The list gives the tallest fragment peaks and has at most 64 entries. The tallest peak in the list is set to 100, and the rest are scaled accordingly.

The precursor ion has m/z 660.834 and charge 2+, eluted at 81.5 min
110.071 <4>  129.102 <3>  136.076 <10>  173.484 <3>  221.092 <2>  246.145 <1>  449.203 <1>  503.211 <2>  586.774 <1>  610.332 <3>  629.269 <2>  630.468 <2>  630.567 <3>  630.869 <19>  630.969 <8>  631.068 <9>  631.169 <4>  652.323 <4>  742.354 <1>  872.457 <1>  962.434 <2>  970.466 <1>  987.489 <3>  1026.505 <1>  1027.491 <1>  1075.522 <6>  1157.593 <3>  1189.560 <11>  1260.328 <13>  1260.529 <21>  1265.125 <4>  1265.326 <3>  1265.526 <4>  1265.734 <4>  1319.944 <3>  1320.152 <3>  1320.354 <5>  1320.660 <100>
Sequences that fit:
  YGLDYVHNLNL, 99%
Modifications: none
Formula: C61H89N15O18
Theoretical neutral mass: 1319.6510 Da
Matched intensity: 56%
Bonds covered: 8 of 10
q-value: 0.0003
Protein match: NADH-ubiquinone oxidoreductase chain 4L (MT-ND4L, P03901)
Protein positions: 85-95
Measured neutral mass: 1319.653 Da
Stretches of unproven order: Y5-V6, H7-N8
Fragment ions: 110.071 (immonium H), 136.076 (immonium Y), 221.092 (b2), 246.145 (y2), 449.203 (b4), 586.774 (b10-NH3 2+), 610.332 (y5), 652.323 (precursor-NH3 2+), 872.457 (y7), 962.434 (b8), 970.466 (y8-NH3), 987.489 (y8), 1075.522 (b9), 1157.593 (y10), 1189.560 (b10), 1320.660 (precursor)

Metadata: The sample comes from Homo sapiens. These peptides were analyzed without prior protease digestion. Spectrometer: Orbitrap Fusion.